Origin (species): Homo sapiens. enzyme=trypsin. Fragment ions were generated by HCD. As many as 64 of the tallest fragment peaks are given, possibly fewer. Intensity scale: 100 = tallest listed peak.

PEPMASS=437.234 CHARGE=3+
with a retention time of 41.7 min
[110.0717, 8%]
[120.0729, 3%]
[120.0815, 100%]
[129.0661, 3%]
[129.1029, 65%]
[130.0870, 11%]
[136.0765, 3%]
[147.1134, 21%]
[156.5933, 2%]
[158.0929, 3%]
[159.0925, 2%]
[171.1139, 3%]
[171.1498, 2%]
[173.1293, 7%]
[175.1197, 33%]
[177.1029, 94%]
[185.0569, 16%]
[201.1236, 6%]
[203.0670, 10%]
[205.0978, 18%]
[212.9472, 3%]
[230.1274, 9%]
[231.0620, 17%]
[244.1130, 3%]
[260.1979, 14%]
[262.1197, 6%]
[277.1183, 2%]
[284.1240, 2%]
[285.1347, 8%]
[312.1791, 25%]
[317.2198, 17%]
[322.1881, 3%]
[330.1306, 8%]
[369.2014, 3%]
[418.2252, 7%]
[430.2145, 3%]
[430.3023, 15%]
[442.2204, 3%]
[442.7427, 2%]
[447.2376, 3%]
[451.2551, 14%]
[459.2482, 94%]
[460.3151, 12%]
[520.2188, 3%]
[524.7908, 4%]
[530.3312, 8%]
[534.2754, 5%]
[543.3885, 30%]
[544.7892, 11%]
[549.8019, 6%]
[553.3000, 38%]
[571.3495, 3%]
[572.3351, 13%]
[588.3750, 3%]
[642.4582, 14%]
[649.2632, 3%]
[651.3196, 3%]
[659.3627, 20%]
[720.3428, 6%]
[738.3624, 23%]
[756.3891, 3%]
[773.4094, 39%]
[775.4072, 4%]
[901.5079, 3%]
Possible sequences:
1. GFGFKNSIFHR (confidence 0.99)
Bond coverage: 10 of 10
Protein match: E3 SUMO-protein ligase RanBP2 (RANBP2, P49792)
Position in protein: 3105-3115
Protein's organism: Homo sapiens
Measured neutral mass: 1308.680 Da
Stretches of unproven order: none
Identified fragments:
y1 175.1197
y2 312.1791
y2^2 156.5933
y3 459.2482
y3^2 230.1274
y4 572.3351
y5 659.3627
y6 773.4094
y7 901.5079
y7^2 451.2551
y8^2 524.7908
y9^2 553.3000
y9^3 369.2014
y10^3 418.2252
b2 205.0978
b3 262.1197
b7 738.3624
y1-NH3 158.0929
y3-NH3 442.2204
y6-NH3 756.3891
y7-NH3^2 442.7427
y9-NH3^2 544.7892
b7-H2O 720.3428
a2 177.1029
SI-CO internal 173.1293
SI internal 201.1236
FH internal 285.1347
GFKN internal 447.2376
imm H 110.0717
imm F 120.0815